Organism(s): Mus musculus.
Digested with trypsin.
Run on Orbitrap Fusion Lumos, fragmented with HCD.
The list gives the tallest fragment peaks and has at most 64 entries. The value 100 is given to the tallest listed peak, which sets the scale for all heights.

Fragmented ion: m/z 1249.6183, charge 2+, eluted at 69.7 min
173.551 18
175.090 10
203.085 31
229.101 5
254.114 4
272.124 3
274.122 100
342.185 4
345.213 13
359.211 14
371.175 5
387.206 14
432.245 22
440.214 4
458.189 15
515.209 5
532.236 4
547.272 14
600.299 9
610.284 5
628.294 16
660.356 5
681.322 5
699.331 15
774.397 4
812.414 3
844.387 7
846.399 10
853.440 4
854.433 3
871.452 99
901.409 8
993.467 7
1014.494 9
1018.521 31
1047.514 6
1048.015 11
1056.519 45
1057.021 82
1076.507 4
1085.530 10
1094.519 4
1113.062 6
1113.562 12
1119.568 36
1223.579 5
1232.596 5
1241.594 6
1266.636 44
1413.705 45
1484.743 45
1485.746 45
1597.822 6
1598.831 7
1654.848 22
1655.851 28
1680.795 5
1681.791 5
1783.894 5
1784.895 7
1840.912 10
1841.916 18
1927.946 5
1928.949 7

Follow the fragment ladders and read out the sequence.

The 2+ precursor at m/z 1249.6183 corresponds to a neutral mass of 2497.222 Da.

y ladder as read from the C-terminus, with water plus a proton (19.018) as the base:
y? 345.213: +326.195 = a stretch that the mass alone does not identify
y? 432.245: +87.032 = S
y? 547.272: +115.027 = D
y? 660.356: +113.084 = L/I
y? 774.397: +114.041 = N
y? 871.452: +97.055 = P
y? 1018.521: +147.069 = F
y? 1119.568: +101.047 = T
y? 1266.636: +147.068 = F
y? 1413.705: +147.069 = F
y? 1484.743: +71.038 = A
y? 1597.822: +113.079 = L/I
y? 1654.848: +57.026 = G
y? 1783.894: +129.046 = E
y? 1840.912: +57.018 = G
y? 1927.946: +87.034 = S
How far from the last y ion to MH+? 570.28 = a stretch that the mass alone does not identify

Series: b; read from: N-terminus; start: a proton (1.007):
b2 203.085: +202.078 = a mass that would fit A + M, or D + S, or T + T
b3 274.122: +71.037 = A
b4 387.206: +113.084 = L/I
b? 844.387: +457.181 = a stretch that the mass alone does not identify
b? 901.409: +57.022 = G
b? 1014.494: +113.085 = L/I
b? 1085.530: +71.036 = A
b? 1232.596: +147.066 = F

b 387.206 plus y 1927.946 differs from the neutral mass plus two protons by 184.08 = a mass that would fit P + S

From these steps alone: [202.078]AL[184.08]SGEGLAFFTFPNLDS[326.195]. L is written for L/I.

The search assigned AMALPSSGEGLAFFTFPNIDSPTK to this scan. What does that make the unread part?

202.078 = AM (calculated 202.078)
184.08 = PS (calculated 184.085)
326.195 = PTK (calculated 326.195)
Whole peptide: calculated 2497.220 Da, measured 2497.222.

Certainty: 99%
Annotation: [(345.21, "y3 +PTK"), (432.25, "y4 +S"), (547.27, "y5 +D"), (660.36, "y6 +I"), (774.40, "y7 +N"), (871.45, "y8 +P"), (1018.52, "y9 +F"), (1119.57, "y10 +T"), (1266.64, "y11 +F"), (1413.71, "y12 +F"), (1484.74, "y13 +A"), (1597.82, "y14 +L"), (1654.85, "y15 +G"), (1783.89, "y16 +E"), (1840.91, "y17 +G"), (1927.95, "y18 +S"), (1056.52, "y20 2+ +PS"), (1113.06, "y21 2+ +L"), (203.09, "b2 +AM"), (274.12, "b3 +A"), (387.21, "b4 +L"), (844.39, "b9"), (901.41, "b10 +G"), (1014.49, "b11 +L"), (1085.53, "b12 +A"), (1232.60, "b13 +F"), (853.44, "y8-H2O"), (854.43, "y8-NH3"), (1047.51, "y20-H2O 2+"), (175.09, "a2"), (359.21, "a4"), (254.11, "internal PSS-H2O"), (272.12, "internal PSS"), (440.21, "internal PNID"), (458.19, "internal PSSGE"), (515.21, "internal PSSGEG"), (1048.02, "y20-H2O 2+ 13C"), (1057.02, "y20 2+ 13C"), (1113.56, "y21 2+ 13C"), (1485.75, "y13 13C"), (1598.83, "y14 13C"), (1655.85, "y15 13C"), (1784.90, "y16 13C"), (1841.92, "y17 13C"), (1928.95, "y18 13C")]